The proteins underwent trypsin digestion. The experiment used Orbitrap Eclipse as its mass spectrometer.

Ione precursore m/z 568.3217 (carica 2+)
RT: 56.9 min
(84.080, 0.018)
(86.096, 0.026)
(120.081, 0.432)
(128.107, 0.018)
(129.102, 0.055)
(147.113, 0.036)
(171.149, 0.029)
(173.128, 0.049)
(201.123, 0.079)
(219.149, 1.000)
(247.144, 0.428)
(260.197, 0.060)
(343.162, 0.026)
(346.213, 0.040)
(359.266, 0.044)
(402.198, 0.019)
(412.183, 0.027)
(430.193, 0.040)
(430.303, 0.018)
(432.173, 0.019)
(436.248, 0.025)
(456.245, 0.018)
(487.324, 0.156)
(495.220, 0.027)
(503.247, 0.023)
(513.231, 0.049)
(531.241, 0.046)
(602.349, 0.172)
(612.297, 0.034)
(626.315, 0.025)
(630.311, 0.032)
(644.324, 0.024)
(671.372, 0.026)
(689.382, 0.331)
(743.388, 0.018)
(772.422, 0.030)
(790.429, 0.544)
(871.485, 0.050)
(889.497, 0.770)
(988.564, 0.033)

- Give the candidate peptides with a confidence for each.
  FVVTSN(deam)GAVLK [very high, 99%]

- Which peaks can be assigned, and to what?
  84.080: imm. K-NH3, 86.096: imm. L/I, 120.081: imm. F, 129.102: y1-H2O+, 147.113: y1+, 173.128: internal VT-CO, 201.123: internal VT, 219.149: a2+, 247.144: b2+, 260.197: y2+, 343.162: internal N(deam)GAV, 346.213: b3+, 359.266: y3+, 430.303: y4+, 436.248: y9-H2O++, 487.324: y5+, 602.349: y6+, 671.372: y7-H2O+, 689.382: y7+, 772.422: y8-H2O+, 790.429: y8+, 871.485: y9-H2O+, 889.497: y9+, 988.564: y10+

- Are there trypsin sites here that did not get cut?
  No site was missed.

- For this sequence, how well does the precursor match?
  Using the theoretical m/z of 568.3215, one obtains an error of +0.3 ppm.

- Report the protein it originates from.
  Enoyl reductase (ER) domain-containing protein (KIW84_043701, A0A9D4XEI3, Pisum sativum), residues 330 to 340.

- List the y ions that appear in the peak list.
  y1, y2, y3, y4, y5, y6, y7, y8, y9 and y10.